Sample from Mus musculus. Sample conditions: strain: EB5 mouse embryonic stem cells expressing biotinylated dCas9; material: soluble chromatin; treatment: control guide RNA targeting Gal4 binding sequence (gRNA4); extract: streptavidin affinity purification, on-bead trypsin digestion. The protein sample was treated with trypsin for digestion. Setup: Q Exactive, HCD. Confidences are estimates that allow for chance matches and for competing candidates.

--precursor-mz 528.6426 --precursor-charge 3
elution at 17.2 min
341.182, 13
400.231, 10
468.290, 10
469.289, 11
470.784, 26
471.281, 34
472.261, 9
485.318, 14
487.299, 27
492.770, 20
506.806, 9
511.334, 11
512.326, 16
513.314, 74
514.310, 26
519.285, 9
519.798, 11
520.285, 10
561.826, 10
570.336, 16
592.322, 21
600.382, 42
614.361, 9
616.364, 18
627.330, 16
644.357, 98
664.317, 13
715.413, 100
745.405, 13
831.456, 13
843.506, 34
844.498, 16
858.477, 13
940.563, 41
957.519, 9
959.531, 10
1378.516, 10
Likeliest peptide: [Carbamyl]-RVTIMPKDIQLAR, probability 0.80
Measured neutral mass: 1582.906 Da
Identified fragments:
341.182, 13 int(PKD)
400.231, 10 b3
468.290, 10 none
469.289, 11 y4-H2O
470.784, 26 y8++
471.281, 34 none
472.261, 9 none
485.318, 14 a4
487.299, 27 y4
492.770, 20 b8++
506.806, 9 none
511.334, 11 none
512.326, 16 none
513.314, 74 b4
514.310, 26 none
519.285, 9 none
519.798, 11 none
520.285, 10 none
561.826, 10 none
570.336, 16 none
592.322, 21 none
600.382, 42 y5
614.361, 9 none
616.364, 18 a5
627.330, 16 b5-NH3
644.357, 98 b5
664.317, 13 none
715.413, 100 y6
745.405, 13 none
831.456, 13 none
843.506, 34 y7
844.498, 16 none
858.477, 13 none
940.563, 41 y8
957.519, 9 none
959.531, 10 none
1378.516, 10 none